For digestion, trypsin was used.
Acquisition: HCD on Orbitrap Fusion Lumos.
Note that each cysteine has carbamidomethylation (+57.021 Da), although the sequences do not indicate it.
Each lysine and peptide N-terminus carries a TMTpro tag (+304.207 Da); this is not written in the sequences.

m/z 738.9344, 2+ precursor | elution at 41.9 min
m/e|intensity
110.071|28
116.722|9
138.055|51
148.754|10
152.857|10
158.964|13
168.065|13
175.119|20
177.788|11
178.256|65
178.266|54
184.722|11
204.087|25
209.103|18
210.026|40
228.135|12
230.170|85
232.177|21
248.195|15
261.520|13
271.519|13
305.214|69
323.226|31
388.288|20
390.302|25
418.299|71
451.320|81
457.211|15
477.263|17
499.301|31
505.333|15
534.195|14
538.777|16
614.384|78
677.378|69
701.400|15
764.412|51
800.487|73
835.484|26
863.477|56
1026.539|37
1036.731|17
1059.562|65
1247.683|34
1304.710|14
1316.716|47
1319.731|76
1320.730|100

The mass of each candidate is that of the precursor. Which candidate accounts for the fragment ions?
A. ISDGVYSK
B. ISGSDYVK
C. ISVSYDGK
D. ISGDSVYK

D, ISGDSVYK.

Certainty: 99%
Matched peaks:
451.320	y1
614.384	y2
800.487	y4
418.299	b1
305.214	whole tag
677.378	b4
1059.562	y7
863.477	b6
764.412	b5
1026.539	b7
835.484	a6
390.302	a1
505.333	b2